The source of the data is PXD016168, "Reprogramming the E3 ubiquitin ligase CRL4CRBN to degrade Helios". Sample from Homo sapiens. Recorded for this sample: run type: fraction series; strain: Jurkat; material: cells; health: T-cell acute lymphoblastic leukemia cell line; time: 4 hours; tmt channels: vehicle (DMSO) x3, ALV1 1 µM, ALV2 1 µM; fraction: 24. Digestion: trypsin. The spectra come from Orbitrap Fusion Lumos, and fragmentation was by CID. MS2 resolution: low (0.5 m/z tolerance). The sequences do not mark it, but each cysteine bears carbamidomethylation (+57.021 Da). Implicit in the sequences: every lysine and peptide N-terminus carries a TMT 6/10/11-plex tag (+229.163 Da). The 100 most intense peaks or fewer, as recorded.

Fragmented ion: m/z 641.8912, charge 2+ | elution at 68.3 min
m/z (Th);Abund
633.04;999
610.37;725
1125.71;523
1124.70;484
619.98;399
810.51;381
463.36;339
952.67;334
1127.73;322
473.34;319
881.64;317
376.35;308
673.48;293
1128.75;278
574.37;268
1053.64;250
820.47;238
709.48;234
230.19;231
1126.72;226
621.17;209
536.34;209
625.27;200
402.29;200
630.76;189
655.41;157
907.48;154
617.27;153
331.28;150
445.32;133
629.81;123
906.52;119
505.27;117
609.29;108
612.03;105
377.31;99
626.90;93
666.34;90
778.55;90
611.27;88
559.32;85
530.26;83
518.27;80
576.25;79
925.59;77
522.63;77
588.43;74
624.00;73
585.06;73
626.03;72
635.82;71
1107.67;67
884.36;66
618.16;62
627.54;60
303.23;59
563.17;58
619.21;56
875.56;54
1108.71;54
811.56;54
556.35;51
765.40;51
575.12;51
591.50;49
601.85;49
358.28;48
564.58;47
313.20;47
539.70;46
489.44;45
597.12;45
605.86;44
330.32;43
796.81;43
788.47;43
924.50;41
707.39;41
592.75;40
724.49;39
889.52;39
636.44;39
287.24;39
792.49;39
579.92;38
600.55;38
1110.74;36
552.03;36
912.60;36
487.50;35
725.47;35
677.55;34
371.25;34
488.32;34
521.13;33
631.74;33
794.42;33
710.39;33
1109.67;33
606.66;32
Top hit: TAATVFSK [0.99]
Elemental formula: C53[13C]8H101N11[15N]2O16
Error: -1.5 ppm
Explained intensity: 45%
Bonds covered: 7 of 7
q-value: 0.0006
Taxon: Homo sapiens
Marked peaks: 376.35 = y1 | 463.36 = y2 | 610.37 = y3 | 709.48 = y4 | 810.51 = y5 | 881.64 = y6 | 952.67 = y7 | 331.28 = b1 | 402.29 = b2 | 473.34 = b3 | 574.37 = b4 | 673.48 = b5 | 820.47 = b6 | 907.48 = b7 | 358.28 = y1-H2O | 556.35 = b4-H2O | 655.41 = b5-H2O | 889.52 = b7-H2O | 303.23 = a1 | 445.32 = a3 or y2-H2O | 633.04 = parent-H2O++ | 377.31 = y1 iso1 | 611.27 = y3 iso1 | 710.39 = y4 iso1 | 811.56 = y5 iso1